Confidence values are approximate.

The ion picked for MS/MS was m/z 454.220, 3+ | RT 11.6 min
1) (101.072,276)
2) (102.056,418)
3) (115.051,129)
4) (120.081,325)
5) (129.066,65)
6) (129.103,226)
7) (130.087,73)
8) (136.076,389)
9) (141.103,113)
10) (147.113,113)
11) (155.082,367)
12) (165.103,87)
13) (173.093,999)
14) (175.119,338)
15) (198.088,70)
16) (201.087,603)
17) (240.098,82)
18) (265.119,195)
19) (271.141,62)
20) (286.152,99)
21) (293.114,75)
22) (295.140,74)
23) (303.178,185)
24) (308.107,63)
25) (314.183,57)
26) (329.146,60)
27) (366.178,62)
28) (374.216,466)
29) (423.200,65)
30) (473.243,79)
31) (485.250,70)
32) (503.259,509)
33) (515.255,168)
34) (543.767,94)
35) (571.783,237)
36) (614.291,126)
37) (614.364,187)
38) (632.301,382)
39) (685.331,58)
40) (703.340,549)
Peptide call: AEQSK[GG]AEEAQR
Certainty: confident
PTMs: a diglycine remnant of ubiquitin on K5
Elemental formula: C53H89N19O23
Monoisotopic mass: 1359.6379 Da
Backbone bonds with an ion: 9 of 10
Source protein: E3 ubiquitin-protein ligase UBR2 (UBR2, Q8IWV8)
Location: 851-861
Peak assignments:
175.12,y1 +R
303.18,y2 +Q
374.22,y3 +A
503.26,y4 +E
632.30,y5 +E
703.34,y6 +A
473.24,y7^2 +K[GG]
201.09,b2 +AE
329.15,b3 +Q
286.15,y2-NH3
485.25,y4-H2O
614.29,y5-H2O
685.33,y6-H2O
571.78,y9-H2O^2
173.09,a2
314.18,internal-K[GG]A
101.07,imm. Q
102.06,imm. E

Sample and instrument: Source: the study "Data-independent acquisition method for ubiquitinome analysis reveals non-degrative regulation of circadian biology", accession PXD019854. The sample analysed here came from Homo sapiens. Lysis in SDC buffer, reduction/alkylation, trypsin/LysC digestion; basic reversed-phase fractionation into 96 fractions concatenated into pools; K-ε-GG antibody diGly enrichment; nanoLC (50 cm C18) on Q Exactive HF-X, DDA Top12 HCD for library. Sample conditions: strain: U2OS; material: cells; treatment: MG132 (proteasome inhibitor); dose: 10 µM; time: 4 h; medium: DMEM with 10% fetal bovine serum; extract: diGly (K-ε-GG) antibody enrichment; fraction: pool P2. The peptides come from proteins digested with trypsin. Fragmented using HCD.